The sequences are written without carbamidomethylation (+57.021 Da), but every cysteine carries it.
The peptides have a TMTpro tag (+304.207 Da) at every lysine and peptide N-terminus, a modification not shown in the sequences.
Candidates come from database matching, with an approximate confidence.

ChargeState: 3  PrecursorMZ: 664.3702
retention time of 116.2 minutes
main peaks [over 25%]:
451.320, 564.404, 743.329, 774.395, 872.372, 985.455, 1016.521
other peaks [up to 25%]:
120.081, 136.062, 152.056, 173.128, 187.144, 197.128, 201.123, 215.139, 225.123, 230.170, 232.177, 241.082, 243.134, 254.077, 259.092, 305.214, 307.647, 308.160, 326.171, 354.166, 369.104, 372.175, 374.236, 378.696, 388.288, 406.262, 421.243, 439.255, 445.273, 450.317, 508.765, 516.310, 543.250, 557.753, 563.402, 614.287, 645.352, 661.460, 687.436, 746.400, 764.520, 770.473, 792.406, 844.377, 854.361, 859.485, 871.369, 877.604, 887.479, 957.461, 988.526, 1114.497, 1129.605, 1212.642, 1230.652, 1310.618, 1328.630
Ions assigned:
| m/z | ion |
|---|---|
| 564.404 | y2 |
| 872.372 | b5 |
| 451.320 | y1 |
| 774.395 | b5-H3PO4 |
| 985.455 | b6 |
| 1016.521 | b7-H3PO4 |
| 743.329 | b4 |
| 1114.497 | b7 |
| 645.352 | b4-H3PO4 |
| 887.479 | b6-H3PO4 |
| 764.520 | y4 |
| 614.287 | b3 |
| 516.310 | b3-H3PO4 |
| 243.134 | internal EL |
| 225.123 | internal EL-H2O |
| 197.128 | internal LT-H2O |
| 215.139 | internal LT |
| 445.273 | b2-H3PO4 |
| 305.214 | intact tag |
| 1310.618 | b9-H2O |
| 259.092 | internal EE |
| 173.128 | internal TV-CO |
| 877.604 | y5 |
| 354.166 | internal EEL-H2O |
| 543.250 | b2 |
| 241.082 | internal EE-H2O |
| 1230.652 | b9-H3PO4 |
| 201.123 | internal TV |
| 1328.630 | b9 |
| 372.175 | internal EEL |
| 854.361 | b5-H2O |
| 844.377 | a5 |
| 957.461 | a6 |
| 1129.605 | b8-H3PO4 |
| 187.144 | internal LT-CO |
Best hit: S[+79.9663]AAEELELTVLK
Chance of being right: 0.99
Modifications: phosphorylation on S1
Calculated mass: 1990.0885 Da
Backbone bonds with an ion: 10 of 11
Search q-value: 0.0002
Protein: Alpha-catulin (Ctnnal1, O88327)
Observed mass: 1990.089 Da
Residues whose order the peaks leave open: S1-A2

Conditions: Sampled organism(s): Mus musculus. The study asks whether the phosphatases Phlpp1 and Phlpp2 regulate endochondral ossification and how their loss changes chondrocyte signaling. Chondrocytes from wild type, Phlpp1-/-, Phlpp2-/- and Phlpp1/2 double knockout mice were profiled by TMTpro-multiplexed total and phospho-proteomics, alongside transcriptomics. Sample conditions: material: chondrocytes; extract: phosphopeptide enriched (Fe-NTA); fraction: 06. The protein sample was treated with trypsin for digestion. Data acquired on Orbitrap Fusion Lumos.